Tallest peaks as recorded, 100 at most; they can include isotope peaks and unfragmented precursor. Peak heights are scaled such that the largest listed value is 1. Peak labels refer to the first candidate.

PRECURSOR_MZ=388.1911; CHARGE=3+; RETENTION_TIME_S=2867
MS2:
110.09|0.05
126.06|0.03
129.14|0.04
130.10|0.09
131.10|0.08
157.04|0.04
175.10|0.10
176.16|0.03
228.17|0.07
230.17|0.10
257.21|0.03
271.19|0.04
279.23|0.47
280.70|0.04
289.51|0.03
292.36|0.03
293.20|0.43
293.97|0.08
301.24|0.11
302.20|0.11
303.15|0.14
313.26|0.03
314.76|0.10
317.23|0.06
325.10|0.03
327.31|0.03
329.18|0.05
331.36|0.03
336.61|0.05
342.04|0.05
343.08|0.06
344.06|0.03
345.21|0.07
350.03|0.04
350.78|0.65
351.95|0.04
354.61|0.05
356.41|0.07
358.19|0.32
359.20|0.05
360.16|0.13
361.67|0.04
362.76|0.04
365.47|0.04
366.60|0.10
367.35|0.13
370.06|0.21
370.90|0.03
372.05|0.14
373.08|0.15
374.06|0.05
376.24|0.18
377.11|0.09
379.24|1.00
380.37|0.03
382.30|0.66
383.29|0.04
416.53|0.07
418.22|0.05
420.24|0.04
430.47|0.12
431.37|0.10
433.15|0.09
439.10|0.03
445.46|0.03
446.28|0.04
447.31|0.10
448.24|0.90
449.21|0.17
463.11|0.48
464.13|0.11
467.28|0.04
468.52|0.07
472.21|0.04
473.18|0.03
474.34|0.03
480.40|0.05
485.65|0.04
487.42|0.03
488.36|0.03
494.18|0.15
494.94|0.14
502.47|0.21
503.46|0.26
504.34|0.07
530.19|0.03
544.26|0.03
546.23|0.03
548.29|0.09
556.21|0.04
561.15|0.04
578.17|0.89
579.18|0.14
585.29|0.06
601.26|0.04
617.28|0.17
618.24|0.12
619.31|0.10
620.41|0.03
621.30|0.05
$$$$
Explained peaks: 175.10 = y1 +R, 303.15 = y2 +Q, 463.11 = y3 +C(+57.02), 578.17 = y4 +D, 358.19 = y5 2+ +H, 301.24 = b1 +(+229.16)-A, 448.24 = b2 +F, 585.29 = b3 +H, 293.20 = b3 2+, 350.78 = b4 2+ +D, 382.30 = prec-H2O 3+, 110.09 = imm H, 449.21 = b2 13C, 464.13 = y3 13C, 579.18 = y4 13C
Candidate: (+229.16)-AFHDC(+57.02)QR - 0.99
Modified residues: a TMT 6/10/11-plex tag on the N-terminus and carbamidomethylation on C5 | Precursor error: -3.2 ppm | Cleavages seen: 6 of 6 | Protein's organism: Rattus norvegicus | Neutral mass: 1161.551 Da | Peptide ends: one end was not made by the enzyme | Residues the ladder does not order: none

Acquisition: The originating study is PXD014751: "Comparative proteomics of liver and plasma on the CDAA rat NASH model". The sample originates from Rattus norvegicus. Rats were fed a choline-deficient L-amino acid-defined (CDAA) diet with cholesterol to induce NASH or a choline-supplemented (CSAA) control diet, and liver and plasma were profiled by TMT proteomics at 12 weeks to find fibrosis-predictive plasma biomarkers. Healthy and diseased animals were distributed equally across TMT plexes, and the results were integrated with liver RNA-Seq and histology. The digestion used trypsin. Acquired on Orbitrap Fusion Lumos with CID. Expect fragment mass errors of up to 0.5 m/z.